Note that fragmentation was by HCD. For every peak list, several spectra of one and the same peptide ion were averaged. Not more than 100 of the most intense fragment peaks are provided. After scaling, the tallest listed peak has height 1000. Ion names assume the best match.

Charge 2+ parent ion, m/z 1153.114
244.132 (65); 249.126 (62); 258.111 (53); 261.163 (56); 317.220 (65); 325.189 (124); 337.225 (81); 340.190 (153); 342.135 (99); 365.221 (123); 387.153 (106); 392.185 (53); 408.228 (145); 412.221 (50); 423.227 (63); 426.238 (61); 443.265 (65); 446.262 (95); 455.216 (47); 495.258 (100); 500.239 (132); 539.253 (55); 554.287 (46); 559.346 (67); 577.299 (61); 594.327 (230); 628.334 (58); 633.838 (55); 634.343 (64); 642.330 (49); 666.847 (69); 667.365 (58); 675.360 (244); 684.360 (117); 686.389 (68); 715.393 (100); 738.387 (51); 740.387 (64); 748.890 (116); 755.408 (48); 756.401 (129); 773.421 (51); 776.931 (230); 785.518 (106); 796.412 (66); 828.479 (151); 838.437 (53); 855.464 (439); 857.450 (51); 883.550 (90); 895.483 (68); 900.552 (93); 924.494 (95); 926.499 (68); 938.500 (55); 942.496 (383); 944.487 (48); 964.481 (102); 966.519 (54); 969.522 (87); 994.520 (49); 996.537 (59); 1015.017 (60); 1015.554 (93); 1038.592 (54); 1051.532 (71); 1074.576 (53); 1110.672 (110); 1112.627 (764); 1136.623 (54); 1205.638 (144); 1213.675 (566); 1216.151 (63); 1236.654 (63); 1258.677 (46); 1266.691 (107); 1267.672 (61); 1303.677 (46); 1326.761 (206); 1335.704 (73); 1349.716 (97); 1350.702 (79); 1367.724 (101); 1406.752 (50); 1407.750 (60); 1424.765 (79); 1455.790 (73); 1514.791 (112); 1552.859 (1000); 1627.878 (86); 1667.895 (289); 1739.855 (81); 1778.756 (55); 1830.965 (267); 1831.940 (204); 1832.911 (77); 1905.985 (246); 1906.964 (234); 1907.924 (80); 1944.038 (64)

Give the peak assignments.
  317.220 y3
  340.190 internal PEI
  342.135 internal DPE
  392.185 internal IYD
  446.262 y4
  455.216 internal DPEI
  539.253 internal FIYD
  554.287 internal PDDLL
  559.346 y5
  667.365 internal PDDLLL
  776.931 y14++
  785.518 y7
  900.552 y8
  1112.627 y10
  1213.675 y11
  1326.761 y12
  1455.790 y13
  1552.859 y14
  1667.895 y15
  1830.965 y16
  1831.940 y16 isotope
  1944.038 y17

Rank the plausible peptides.
- LTFIYDPEITPDDLLLEVAK - 99%